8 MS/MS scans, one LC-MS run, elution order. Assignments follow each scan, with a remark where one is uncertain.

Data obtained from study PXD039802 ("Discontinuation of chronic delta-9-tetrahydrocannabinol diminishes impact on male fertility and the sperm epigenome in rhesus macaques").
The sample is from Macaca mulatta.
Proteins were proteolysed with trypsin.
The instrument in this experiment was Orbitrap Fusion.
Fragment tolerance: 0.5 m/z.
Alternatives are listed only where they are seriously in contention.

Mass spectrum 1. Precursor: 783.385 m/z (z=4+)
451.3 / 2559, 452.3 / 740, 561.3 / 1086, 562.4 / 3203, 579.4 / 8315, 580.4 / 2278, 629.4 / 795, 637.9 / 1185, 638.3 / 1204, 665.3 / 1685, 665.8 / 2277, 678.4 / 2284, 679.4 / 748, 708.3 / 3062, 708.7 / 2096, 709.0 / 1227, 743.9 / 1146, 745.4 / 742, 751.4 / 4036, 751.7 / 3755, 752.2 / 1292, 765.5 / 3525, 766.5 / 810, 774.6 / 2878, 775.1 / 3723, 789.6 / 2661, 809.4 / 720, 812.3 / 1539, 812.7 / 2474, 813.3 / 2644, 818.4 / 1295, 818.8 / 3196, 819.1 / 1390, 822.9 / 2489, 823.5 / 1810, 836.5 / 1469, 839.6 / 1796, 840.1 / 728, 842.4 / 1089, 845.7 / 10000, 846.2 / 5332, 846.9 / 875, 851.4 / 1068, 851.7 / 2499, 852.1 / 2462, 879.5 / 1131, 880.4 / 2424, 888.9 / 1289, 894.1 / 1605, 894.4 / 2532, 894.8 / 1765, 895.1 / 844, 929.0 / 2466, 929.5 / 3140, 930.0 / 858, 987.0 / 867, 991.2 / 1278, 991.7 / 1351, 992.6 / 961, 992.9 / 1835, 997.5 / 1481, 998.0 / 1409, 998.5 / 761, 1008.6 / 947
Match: [+304.2071]-GSYQSSSTEERQPN[+0.9840]HEENSVQK[+304.2071], probability 85% / [+304.2071]-GSYQSSSTEERQ[+0.9840]PNHEENSVQK[+304.2071], probability 5%
Assignments for the first candidate: 579.4 y2, 751.4 b17^3, 765.5 y4, 818.8 b19^3, 451.3 y1, 822.9 b12^2, 929.0 b14^2, 678.4 y3, 580.4 y2 isotope, 997.5 b15^2, 879.5 y5, 561.3 y2-H2O, 1008.6 y6, 766.5 y4 isotope, 679.4 y3 isotope, 452.3 y1 isotope, 809.4 b5-H2O

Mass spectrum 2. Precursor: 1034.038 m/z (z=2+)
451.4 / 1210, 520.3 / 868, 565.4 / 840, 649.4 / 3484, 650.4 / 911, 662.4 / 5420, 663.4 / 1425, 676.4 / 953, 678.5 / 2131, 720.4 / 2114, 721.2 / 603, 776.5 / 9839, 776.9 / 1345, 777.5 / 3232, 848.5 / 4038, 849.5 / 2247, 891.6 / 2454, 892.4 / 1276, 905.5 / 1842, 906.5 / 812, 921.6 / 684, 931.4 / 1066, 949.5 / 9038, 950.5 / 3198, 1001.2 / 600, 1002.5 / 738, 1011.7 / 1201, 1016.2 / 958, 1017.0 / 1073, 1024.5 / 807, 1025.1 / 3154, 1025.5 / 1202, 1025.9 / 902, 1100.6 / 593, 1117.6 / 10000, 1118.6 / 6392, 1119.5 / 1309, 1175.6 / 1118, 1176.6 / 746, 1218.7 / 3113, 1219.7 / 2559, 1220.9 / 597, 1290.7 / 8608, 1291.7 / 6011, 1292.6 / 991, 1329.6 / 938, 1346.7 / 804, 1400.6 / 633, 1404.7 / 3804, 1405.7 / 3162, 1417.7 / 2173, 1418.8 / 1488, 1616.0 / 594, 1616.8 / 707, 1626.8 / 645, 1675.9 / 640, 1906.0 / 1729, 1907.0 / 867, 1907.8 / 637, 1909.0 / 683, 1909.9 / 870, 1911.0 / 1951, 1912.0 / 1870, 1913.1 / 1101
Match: [+304.2071]-SGAEAQTPEDNPNK[+304.2071] selected as M+1, probability 99%
Assignments: 1117.6 y7, 776.5 y4, 949.5 b7, 1290.7 b10, 1118.6 y7 isotope, 1291.7 b10 isotope, 662.4 y3, 848.5 b6, 1404.7 b11, 649.4 b4, 950.5 b7 isotope, 1405.7 b11 isotope, 1218.7 y8, 1219.7 y8 isotope, 891.6 y5, 849.5 b6 isotope, 1417.7 y10, 720.4 b5, 1418.8 y10 isotope, 663.4 y3 isotope, 892.4 y5 isotope, 451.4 y1, 1175.6 b9, 931.4 b7-H2O, 650.4 b4 isotope, 520.3 b3, 565.4 y2, 1024.5 precursor-H2O^2, 1346.7 y9, 1176.6 b9 isotope, 1002.5 y6-H2O, 1616.8 b13 isotope, 921.6 a7, 1616.0 b13, 1100.6 y7-NH3

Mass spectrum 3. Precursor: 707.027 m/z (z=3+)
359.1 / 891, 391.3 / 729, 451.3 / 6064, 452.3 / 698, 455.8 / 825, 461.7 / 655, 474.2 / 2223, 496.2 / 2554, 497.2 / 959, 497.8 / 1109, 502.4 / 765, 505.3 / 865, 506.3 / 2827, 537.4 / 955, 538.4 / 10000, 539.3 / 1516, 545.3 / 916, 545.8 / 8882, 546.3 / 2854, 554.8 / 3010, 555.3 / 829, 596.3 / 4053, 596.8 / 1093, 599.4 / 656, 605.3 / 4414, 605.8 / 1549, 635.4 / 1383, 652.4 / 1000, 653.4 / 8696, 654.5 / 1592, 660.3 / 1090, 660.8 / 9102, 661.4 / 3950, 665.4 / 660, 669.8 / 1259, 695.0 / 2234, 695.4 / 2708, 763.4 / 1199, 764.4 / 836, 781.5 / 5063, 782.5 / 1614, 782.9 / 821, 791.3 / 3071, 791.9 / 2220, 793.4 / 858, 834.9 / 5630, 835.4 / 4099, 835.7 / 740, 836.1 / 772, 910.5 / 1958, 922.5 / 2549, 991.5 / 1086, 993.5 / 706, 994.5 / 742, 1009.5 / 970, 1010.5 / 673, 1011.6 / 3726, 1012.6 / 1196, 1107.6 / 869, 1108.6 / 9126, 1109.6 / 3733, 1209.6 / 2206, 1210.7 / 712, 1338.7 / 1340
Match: [+304.2071]-TGN[+0.9840]SQESVTEQDSK[+304.2071], probability 80% / [+304.2071]-TGNSQ[+0.9840]ESVTEQDSK[+304.2071], probability 10%
Assignments for the first candidate: 538.4 y2, 1108.6 b8, 660.8 b10-H2O^2, 545.8 b8-H2O^2, 653.4 y3, 451.3 y1, 834.9 b13^2, 781.5 y4, 605.3 b9^2, 596.3 b9-H2O^2, 1109.6 b8 isotope, 1011.6 y6, 791.3 b12^2, 554.8 b8^2, 506.3 y6^2, 496.2 b7-H2O^2, 922.5 b6, 1209.6 b9, 910.5 y5, 782.5 y4 isotope, 654.5 y3 isotope, 539.3 y2 isotope, 635.4 y3-H2O, 1338.7 b10, 669.8 b10^2, 1012.6 y6 isotope, 991.5 b7-H2O, 1009.5 b7, 505.3 b7^2, 793.4 b5, 455.8 y5^2, 994.5 y6-NH3, 391.3 y4^2, 1210.7 b9 isotope, 993.5 y6-H2O, 452.3 y1 isotope, 1010.5 b7 isotope, 665.4 b4, 599.4 y8^2, 461.7 b6^2

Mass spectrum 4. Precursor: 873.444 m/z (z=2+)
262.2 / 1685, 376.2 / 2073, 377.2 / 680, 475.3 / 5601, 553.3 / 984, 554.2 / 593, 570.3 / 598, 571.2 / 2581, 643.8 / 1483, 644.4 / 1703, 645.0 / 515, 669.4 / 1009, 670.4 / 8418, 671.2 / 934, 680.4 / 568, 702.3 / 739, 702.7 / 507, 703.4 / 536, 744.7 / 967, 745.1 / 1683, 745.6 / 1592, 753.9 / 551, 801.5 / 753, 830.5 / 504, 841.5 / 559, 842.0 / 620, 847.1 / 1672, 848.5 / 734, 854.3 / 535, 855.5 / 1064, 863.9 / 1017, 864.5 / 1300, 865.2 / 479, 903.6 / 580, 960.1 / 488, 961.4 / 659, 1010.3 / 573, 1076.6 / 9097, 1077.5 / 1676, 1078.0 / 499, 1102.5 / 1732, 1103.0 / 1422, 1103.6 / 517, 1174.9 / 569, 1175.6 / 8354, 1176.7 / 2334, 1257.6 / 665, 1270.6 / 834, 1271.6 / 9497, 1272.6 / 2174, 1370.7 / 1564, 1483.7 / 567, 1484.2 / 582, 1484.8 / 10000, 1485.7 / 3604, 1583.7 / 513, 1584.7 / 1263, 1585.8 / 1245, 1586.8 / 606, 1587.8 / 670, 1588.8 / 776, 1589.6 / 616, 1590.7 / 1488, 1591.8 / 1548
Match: [+304.2071]-AVPTQC[+57.0215]DVPPN[+0.9840]SR, probability 99%
Assignments: 1484.8 b11, 1271.6 y11, 1076.6 b7, 670.4 y6, 1175.6 b8, 475.3 b2, 1485.7 b11 isotope, 571.2 y5, 1176.7 b8 isotope, 376.2 b1, 262.2 y2, 1077.5 b7 isotope, 1370.7 y12, 864.5 precursor-H2O^2, 553.3 y5-H2O, 671.2 y6 isotope, 801.5 b5, 377.2 y3, 961.4 b6

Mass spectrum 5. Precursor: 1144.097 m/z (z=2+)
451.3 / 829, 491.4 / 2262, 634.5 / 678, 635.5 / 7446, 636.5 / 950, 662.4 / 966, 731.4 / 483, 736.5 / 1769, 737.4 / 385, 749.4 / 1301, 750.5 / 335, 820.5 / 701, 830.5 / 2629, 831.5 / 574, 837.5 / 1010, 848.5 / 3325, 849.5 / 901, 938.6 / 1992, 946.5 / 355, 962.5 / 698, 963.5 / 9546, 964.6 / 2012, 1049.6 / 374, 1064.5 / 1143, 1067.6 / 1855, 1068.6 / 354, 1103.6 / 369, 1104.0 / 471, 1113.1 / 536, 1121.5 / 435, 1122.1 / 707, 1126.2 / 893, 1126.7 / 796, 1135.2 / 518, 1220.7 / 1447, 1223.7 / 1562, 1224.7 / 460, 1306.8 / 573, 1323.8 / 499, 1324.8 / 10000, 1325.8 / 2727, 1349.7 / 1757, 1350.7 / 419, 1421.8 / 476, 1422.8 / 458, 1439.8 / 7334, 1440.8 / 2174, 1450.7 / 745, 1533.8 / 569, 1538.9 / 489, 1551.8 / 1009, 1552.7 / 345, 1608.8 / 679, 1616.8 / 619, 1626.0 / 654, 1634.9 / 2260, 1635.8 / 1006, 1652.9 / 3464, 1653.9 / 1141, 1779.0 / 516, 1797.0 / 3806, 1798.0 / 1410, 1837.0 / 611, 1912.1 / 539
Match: [+304.2071]-ADGNSVN[+0.9840]TGVETTTPSK[+304.2071], probability 99%
Assignments: 1324.8 y10, 963.5 b7, 635.5 y3, 1439.8 y11, 1797.0 y15, 1652.9 b14, 848.5 b6, 1325.8 y10 isotope, 830.5 b6-H2O, 491.4 b2, 1634.9 b14-H2O, 1440.8 y11 isotope, 964.6 b7 isotope, 938.6 y6, 1067.6 y7, 736.5 y4, 1349.7 b11, 1223.7 y9, 1220.7 b10, 1798.0 y15 isotope, 749.4 b5, 1064.5 b8, 1653.9 b14 isotope, 837.5 y5, 1551.8 b13, 662.4 b4, 636.5 y3 isotope, 849.5 b6 isotope, 451.3 y1, 1450.7 b12, 1608.8 y13-NH3, 634.5 a4, 1626.0 y13, 1837.0 b16, 1306.8 y10-H2O, 1533.8 b13-H2O, 1912.1 y16, 1135.2 precursor-H2O^2, 1779.0 y15-H2O, 1538.9 y12, 731.4 b5-H2O, 1421.8 y11-H2O, 1224.7 y9 isotope, 1121.5 b9, 1350.7 b11 isotope, 737.4 y4 isotope, 1049.6 y7-H2O, 1103.6 b9-H2O, 946.5 b7-NH3, 1068.6 y7 isotope, 1552.7 b13 isotope, 750.5 b5 isotope

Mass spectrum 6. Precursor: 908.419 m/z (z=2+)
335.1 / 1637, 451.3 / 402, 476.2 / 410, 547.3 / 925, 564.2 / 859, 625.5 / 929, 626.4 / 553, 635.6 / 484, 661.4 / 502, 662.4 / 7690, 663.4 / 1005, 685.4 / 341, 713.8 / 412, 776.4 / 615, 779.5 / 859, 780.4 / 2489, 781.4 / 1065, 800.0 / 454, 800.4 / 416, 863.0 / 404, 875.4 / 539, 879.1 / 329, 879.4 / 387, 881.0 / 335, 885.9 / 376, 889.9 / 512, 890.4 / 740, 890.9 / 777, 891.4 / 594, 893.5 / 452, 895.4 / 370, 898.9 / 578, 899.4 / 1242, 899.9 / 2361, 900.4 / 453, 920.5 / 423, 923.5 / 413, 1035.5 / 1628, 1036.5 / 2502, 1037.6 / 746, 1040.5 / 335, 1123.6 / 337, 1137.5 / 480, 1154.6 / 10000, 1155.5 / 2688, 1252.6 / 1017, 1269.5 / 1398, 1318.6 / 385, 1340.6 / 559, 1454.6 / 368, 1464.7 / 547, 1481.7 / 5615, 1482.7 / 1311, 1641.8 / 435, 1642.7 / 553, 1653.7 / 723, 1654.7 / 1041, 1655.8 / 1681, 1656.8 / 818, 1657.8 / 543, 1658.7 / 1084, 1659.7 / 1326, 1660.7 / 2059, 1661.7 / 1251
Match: [+304.2071]-GNAN[+0.9840]NFLSENDC[+57.0215]R, probability 95%
Assignments: 1154.6 y9, 662.4 b4, 1481.7 b11, 1155.5 y9 isotope, 1036.5 b7, 780.4 y6, 335.1 y2, 1269.5 y10, 1482.7 b11 isotope, 899.4 precursor-H2O^2, 781.4 y6 isotope, 1252.6 b9, 663.4 b4 isotope, 547.3 b3, 564.2 y4, 1037.6 b7 isotope, 776.4 b5, 1340.6 y11, 1642.7 b12 isotope, 1464.7 b11-NH3, 875.4 y7-H2O, 1137.5 y9-NH3, 893.5 y7, 1641.8 b12, 923.5 b6, 476.2 b2, 895.4 a6, 1454.6 y12, 1123.6 b8, 1040.5 y8

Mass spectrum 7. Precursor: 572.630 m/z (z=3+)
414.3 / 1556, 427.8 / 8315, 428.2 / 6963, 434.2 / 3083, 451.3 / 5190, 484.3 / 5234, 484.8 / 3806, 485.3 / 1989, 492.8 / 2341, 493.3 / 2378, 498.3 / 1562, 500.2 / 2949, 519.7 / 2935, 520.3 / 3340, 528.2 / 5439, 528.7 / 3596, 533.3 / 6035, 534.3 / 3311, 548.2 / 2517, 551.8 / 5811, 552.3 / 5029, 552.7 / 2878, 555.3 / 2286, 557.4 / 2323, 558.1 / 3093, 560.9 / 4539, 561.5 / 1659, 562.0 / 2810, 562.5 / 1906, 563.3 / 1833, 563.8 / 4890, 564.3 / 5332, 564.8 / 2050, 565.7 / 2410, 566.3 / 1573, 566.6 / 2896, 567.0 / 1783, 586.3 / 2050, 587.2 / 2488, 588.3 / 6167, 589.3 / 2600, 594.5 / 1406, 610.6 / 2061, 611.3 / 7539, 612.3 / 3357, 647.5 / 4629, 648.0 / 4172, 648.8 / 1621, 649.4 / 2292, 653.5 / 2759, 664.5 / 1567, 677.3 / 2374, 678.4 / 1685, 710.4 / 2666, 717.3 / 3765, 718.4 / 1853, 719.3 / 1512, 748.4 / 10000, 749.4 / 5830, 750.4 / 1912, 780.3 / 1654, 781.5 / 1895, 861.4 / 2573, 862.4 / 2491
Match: [+304.2071]-GPEEHLAEEFPR selected as M+1, probability 99%
Assignments: 748.4 y6, 427.8 b5^2, 588.3 b3, 749.4 y6 isotope, 564.3 y9^2, 484.3 b6^2, 717.3 b4, 520.3 b7^2, 589.3 b3 isotope, 861.4 y7, 548.2 y4, 677.3 y5 or y11^2, 718.4 b4 isotope

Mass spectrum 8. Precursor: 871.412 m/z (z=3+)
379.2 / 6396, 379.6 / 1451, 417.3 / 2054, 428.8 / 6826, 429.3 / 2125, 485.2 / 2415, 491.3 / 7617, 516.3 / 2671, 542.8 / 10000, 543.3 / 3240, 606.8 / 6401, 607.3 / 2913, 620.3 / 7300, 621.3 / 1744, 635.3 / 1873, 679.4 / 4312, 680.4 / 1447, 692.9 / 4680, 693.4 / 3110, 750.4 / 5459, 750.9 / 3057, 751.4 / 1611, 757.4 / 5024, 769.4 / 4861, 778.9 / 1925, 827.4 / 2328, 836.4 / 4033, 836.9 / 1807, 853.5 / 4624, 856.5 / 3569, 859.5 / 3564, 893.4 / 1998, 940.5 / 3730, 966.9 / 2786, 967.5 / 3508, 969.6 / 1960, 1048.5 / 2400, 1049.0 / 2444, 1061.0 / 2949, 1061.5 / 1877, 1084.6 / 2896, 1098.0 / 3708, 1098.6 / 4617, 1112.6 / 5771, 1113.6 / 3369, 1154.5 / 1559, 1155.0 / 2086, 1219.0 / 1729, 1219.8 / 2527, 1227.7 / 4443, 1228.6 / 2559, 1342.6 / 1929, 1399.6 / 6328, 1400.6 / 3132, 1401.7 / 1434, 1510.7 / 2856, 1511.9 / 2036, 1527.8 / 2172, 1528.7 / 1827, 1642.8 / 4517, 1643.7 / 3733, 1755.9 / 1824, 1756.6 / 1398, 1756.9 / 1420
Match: [+304.2071]-ADEHVIDQGDDGDNFYVIER selected as M+1, probability 90%
Assignments: 542.8 b7^2, 491.3 b2, 620.3 b3, 428.8 b5^2, 606.8 b8^2, 379.2 b4^2, 1399.6 y12, 1112.6 y9, 750.4 b11^2, 757.4 b4, 692.9 b10^2, 1642.8 y14, 1227.7 y10, 679.4 y5, 836.4 b13^2, 1643.7 y14 isotope, 940.5 y7, 1098.0 b17^2, 856.5 b5, 1113.6 y9 isotope, 1400.6 y12 isotope, 1061.0 y18^2, 1084.6 b7, 1510.7 y13-NH3, 966.9 b15^2, 516.3 y4, 1228.6 y10 isotope, 485.2 b6^2, 1048.5 b16^2, 827.4 b13-H2O^2, 1527.8 y13, 417.3 y3, 1511.9 y13-NH3 isotope, 893.4 b14^2, 969.6 b6, 1342.6 y11, 778.9 b12^2, 635.3 b9^2, 1528.7 y13 isotope, 1755.9 y15, 621.3 b3 isotope, 1219.0 b19^2, 1154.5 b18^2, 680.4 y5 isotope